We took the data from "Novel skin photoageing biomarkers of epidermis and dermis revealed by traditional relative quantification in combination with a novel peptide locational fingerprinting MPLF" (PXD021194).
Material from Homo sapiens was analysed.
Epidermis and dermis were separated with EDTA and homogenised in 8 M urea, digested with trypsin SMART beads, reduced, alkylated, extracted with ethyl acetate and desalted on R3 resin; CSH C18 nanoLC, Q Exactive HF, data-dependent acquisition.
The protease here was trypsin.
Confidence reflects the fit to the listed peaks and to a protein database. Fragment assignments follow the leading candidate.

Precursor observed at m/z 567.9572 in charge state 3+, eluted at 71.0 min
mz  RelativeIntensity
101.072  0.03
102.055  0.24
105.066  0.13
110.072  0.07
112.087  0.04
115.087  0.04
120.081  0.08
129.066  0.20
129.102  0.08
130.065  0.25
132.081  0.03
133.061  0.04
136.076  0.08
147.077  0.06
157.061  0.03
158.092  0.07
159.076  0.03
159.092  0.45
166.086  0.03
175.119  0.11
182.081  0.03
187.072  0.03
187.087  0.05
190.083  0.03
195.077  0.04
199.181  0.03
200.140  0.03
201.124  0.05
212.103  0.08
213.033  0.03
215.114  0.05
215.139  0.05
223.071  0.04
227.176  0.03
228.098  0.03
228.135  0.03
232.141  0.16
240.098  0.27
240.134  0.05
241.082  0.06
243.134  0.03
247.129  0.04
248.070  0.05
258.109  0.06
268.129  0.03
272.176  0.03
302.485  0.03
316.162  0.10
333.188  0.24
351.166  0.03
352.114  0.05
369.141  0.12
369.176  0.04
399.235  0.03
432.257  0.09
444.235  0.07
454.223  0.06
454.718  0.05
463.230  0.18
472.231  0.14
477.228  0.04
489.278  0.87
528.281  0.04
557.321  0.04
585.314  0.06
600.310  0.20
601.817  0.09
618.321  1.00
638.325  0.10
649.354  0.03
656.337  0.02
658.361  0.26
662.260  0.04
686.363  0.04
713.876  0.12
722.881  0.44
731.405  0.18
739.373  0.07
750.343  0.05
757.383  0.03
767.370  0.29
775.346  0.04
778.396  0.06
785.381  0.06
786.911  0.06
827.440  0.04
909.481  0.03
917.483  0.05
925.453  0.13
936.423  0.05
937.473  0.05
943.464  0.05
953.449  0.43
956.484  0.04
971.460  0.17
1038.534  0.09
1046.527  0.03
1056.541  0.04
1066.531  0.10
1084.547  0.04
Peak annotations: 618.321 y6 | 489.278 y5 | 159.092 imm W | 722.881 y12^2+ | 953.449 b7-H2O | 767.370 b6-H2O | 240.098 b2-H2O | 658.361 y11^2+ | 102.055 a1 | 333.188 y3 | 600.310 y6-H2O | 731.405 y7 | 971.460 b7 | 232.141 y2 | 472.231 internal REW | 369.141 b3-H2O | 713.876 y12-H2O^2+ | 175.119 y1 | 316.162 y3-NH3 | 1066.531 b8-H2O | 638.325 b5-H2O | 432.257 y4 | 601.817 y10^2+ | 158.092 y1-NH3 | 241.082 b2-NH3 | 778.396 y13-NH3^2+ | 786.911 y13^2+ | 785.381 b6 | 258.109 b2 | 585.314 internal LREW | 454.223 internal REW-H2O | 943.464 a7 | 215.139 internal EL-CO | 917.483 y8 | 215.114 y2-NH3 | 201.124 internal VT | 1084.547 b8 | 112.087 imm R-NH3 | 477.228 b7-H2O^2+ | 528.281 internal ELRE | 243.134 internal EL | 159.076 internal TG | 187.072 internal EG | 101.072 imm Q | 1046.527 y9 | 399.235 internal ELR | 757.383 a6 | 649.354 y11-H2O^2+ | 656.337 b5
Proposed peptides:
  EQELREWIEGVTGR	almost certain
Mods: none | Elemental formula: C73H116N22O25 | Theoretical neutral mass: 1700.8482 Da | Error: +0.9 ppm | Share of listed intensity explained: 72% | Protein match: Calponin-1 (CNN1, P51911) | Measured neutral mass: 1700.850 Da